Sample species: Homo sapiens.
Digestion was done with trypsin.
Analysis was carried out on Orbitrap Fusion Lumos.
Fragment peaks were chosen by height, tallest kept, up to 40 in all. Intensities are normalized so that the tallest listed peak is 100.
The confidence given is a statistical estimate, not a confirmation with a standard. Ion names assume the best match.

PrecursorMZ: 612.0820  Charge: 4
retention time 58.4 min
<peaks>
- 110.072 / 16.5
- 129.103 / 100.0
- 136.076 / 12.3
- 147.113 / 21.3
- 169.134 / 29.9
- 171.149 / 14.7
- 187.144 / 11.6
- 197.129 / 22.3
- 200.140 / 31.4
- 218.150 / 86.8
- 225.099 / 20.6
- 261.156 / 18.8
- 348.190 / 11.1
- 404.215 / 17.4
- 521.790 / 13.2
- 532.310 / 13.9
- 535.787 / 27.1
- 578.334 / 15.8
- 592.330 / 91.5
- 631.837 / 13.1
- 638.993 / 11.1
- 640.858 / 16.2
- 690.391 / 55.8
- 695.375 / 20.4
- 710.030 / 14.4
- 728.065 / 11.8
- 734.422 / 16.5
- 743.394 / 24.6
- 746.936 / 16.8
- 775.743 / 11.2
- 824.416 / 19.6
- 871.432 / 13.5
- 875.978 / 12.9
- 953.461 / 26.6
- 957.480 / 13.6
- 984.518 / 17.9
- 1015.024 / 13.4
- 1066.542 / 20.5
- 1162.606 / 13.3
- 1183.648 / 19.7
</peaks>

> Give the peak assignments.
y1 = 147.11, y2 = 218.15, y4 = 404.22, y5 = 532.31, y6 = 695.38, y6++ = 348.19, y7 = 824.42, y8 = 953.46, y9 = 1066.54, y11++ = 631.84, b2 = 200.14, b8 = 957.48, b9++ = 535.79, b10 = 1183.65, b10++ = 592.33, b11++ = 640.86, b12++ = 690.39, b13++ = 746.94, b15++ = 875.98, b19+++ = 743.39, y1-H2O = 129.10, internal-PV-CO = 169.13, internal-PV = 197.13, immonium Y = 136.08

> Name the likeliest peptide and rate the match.
AKM[Oxidation]DELRPLIPVLEEYKADAK
Probability: 99%

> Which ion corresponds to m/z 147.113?
Ion y1 is the peak at m/z 147.113: the last residue (K), charge 1+.